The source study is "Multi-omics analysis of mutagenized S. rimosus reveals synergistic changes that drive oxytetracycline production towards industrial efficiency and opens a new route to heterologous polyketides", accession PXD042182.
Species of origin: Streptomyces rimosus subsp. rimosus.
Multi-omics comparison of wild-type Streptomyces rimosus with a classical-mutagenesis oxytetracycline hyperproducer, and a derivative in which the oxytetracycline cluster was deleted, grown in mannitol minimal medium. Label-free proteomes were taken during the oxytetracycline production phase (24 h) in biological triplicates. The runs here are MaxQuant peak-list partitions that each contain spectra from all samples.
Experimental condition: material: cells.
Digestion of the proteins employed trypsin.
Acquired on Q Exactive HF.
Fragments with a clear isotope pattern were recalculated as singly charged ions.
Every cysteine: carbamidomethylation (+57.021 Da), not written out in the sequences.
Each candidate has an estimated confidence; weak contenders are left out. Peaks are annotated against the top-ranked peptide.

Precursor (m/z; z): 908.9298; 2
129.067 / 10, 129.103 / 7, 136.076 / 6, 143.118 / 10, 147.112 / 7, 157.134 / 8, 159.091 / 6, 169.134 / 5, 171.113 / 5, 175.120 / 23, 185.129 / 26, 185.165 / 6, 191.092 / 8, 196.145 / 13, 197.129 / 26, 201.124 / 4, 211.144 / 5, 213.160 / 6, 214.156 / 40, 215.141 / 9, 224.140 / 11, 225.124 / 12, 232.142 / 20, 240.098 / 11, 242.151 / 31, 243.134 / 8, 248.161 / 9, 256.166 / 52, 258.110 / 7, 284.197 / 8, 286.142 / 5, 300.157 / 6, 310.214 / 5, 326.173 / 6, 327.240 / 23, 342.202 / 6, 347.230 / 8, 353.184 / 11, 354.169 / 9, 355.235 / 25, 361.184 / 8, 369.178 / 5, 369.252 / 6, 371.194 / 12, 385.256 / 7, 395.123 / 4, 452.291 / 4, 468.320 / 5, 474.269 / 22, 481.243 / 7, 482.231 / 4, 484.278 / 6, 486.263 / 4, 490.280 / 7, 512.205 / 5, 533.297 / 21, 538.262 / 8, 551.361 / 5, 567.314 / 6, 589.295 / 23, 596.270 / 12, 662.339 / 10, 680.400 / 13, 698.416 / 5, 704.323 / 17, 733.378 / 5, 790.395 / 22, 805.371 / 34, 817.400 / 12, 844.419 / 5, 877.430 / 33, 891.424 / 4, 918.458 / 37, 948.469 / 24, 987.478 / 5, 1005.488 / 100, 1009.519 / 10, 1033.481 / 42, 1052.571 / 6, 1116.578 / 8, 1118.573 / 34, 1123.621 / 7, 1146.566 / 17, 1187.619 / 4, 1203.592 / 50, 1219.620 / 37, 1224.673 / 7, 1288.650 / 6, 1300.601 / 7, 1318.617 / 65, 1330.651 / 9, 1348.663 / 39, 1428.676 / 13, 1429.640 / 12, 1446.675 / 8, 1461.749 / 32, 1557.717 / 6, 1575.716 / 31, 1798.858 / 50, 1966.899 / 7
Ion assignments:
| m/z | ion |
|---|---|
| 175.12 | y1 |
| 214.16 | a2 |
| 224.14 | b2-18 |
| 225.12 | b2-17 |
| 232.14 | y2 |
| 242.15 | b2 |
| 286.14 | int. N[Deamidated]GL |
| 300.16 | int. LEG |
| 342.20 | int. LDL |
| 353.18 | b3-18 |
| 354.17 | b3-17 |
| 361.18 | y3 |
| 371.19 | b3 |
| 474.27 | y4 |
| 481.24 | b4-18 |
| 482.23 | b4-17 |
| 589.30 | y5 |
| 596.27 | b5-18 |
| 704.32 | y6 |
| 805.37 | y7 |
| 918.46 | y8 |
| 1033.48 | y9 |
| 1146.57 | y10 |
| 1203.59 | y11 |
| 1300.60 | y12-18 |
| 1318.62 | y12 |
| 1428.68 | y13-18 |
| 1429.64 | y13-17 |
| 1446.68 | y13 |
| 1557.72 | y14-18 |
| 1575.72 | y14 |
Sequence: QIEQN[Deamidated]GLDLTDDLEGR 0.99
Modifications: deamidation on N5
Elemental formula: C74H121N21O32
Theoretical neutral mass: 1815.8487 Da
Precursor mass error: -2.0 ppm
Intensity explained: 40%
Backbone bonds with an ion: 14 of 15
Protein match: Fluoroacetate dehalogenase (SRIMR7_11820, A0ABY3YZV1)
Protein positions: 199-214
Stretches of unproven order: Q1-I2